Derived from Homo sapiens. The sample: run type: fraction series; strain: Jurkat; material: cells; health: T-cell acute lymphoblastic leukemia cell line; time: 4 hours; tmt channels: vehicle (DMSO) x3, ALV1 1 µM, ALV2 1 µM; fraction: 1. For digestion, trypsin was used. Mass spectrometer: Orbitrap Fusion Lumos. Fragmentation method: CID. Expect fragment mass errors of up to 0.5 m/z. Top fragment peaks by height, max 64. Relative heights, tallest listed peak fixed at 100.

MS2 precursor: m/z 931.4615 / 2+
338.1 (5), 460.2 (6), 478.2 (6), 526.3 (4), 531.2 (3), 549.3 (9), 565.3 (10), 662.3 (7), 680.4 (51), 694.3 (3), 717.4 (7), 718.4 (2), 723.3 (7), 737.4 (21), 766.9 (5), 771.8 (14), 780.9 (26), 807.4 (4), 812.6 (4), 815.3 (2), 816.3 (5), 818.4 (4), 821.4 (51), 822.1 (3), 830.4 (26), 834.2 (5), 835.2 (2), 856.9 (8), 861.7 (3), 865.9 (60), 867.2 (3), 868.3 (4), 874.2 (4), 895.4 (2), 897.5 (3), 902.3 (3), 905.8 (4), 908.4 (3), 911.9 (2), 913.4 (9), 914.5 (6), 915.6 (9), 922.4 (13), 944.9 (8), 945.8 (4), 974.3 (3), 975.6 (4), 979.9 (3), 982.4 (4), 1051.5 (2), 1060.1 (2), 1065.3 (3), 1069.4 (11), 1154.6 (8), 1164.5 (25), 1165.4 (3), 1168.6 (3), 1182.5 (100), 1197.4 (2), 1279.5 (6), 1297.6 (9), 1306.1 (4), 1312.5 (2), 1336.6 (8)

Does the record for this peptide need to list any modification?
Yes. Mods: a TMT 6/10/11-plex tag on the N-terminus.

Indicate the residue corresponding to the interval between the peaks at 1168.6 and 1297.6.
The interval measures 129.0 and matches glutamate (E), residue mass 129.0.

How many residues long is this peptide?
16 residues long.

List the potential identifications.
(tmt)-YGDESSNSLPGHSVAL (99%)

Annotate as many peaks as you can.
mz,ion
1182.5,b9
865.9,b15++
680.4,y7
821.4,b14-H2O++
830.4,b14++
780.9,b13++
1164.5,b9-H2O
737.4,b12++
771.8,b13-H2O++
922.4,parent-H2O++
1069.4,b8
565.3,b3
1297.6,y13
856.9,b15-H2O++
1336.6,b11
1154.6,a9
662.3,y7-H2O
1279.5,b10
982.4,b7
868.3,b6
526.3,y5
694.3,b4
1168.6,y12
1051.5,b8-H2O

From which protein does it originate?
Nuclear cap-binding protein subunit 1 (NCBP1, Q09161), residues 487 to 502.

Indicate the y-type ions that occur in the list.
y5, y7, y12 and y13.

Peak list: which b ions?
b3, b4, b6, b7, b8, b9, b10, b11, b12, b13, b14 and b15.